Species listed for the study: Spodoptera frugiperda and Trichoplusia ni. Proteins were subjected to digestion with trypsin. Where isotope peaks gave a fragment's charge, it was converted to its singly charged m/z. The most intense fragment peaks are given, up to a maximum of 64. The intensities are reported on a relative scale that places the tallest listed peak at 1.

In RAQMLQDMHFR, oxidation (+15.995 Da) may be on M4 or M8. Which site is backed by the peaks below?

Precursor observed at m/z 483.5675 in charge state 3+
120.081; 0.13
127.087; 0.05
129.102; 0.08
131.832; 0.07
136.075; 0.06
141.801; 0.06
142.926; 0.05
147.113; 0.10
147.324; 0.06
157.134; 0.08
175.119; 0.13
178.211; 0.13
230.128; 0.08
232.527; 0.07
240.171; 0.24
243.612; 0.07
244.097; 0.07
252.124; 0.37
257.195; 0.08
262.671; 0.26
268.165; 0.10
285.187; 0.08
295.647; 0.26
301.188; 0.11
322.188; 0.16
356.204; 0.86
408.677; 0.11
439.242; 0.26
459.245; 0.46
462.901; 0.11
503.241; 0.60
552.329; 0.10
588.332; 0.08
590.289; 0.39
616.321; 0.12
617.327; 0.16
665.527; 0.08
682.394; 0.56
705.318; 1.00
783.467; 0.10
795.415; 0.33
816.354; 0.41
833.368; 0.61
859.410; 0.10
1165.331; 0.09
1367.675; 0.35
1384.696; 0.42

The assignment to M4 agrees with b4+ at 503.241, y5+ at 705.318 and y6+ at 833.368, while the assignment to M8 does not. Assigned site M4: RAQM[Oxidation]LQDMHFR.

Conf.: 99%
Ions assigned: immonium F at 120.081, y1+ at 175.119, y3++ at 230.128, b4-NH3++ at 243.612, b4++ at 252.124, y4++ at 295.647, y2+ at 322.188, b3+ at 356.204, y6-NH3++ at 408.677, b4-CH4SO+ at 439.242, y3+ at 459.245, b4+ at 503.241, b5-CH4SO+ at 552.329, a5+ at 588.332, y4+ at 590.289, b5+ at 616.321, y5+ at 705.318, b7-CH4SO+ at 795.415, y6-NH3+ at 816.354, y6+ at 833.368, b7+ at 859.410